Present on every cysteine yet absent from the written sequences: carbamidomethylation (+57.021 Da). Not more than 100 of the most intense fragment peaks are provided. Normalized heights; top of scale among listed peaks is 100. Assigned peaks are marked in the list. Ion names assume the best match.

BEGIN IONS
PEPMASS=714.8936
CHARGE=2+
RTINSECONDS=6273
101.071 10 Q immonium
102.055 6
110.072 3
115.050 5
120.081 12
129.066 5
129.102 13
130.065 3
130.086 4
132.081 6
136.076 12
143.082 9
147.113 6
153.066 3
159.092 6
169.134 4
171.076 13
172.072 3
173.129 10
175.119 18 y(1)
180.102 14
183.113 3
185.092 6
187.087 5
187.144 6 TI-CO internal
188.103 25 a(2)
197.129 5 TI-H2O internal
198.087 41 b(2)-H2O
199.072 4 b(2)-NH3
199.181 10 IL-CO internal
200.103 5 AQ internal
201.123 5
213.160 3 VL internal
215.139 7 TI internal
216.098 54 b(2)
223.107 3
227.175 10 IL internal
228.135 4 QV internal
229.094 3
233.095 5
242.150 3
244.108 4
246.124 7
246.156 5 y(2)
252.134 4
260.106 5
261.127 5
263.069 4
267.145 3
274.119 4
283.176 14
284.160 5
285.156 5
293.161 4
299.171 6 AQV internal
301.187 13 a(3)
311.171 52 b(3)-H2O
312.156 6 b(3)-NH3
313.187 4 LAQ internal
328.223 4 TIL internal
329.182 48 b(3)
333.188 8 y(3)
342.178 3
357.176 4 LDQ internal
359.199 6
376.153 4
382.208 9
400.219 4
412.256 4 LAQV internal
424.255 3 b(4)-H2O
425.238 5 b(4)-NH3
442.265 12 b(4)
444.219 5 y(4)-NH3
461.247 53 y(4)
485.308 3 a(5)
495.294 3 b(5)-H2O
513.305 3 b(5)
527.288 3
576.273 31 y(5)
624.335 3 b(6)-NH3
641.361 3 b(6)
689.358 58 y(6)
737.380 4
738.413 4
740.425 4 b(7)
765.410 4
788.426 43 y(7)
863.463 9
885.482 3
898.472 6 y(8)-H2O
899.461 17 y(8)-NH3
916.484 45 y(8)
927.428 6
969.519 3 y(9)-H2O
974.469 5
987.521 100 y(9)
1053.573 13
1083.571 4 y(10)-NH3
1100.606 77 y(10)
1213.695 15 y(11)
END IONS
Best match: NTILAQVLDQSAR
Match probability: 0.99
Mods: none | Formula: C60H105N19O21 | Monoisotopic mass: 1427.7732 Da | Mass error: -0.4 ppm | Matched intensity: 73% | Cleavages seen: 11 of 12 | Source protein: Programmed cell death protein 5 (A0A8P4G5A4) | Location: 33-45 | Order not shown by the fragments: N1-T2

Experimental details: Derived from Dicentrarchus labrax. Conditions of this sample: material: liver; time: 85 days of feeding. Protease: trypsin. Instrument = Q Exactive.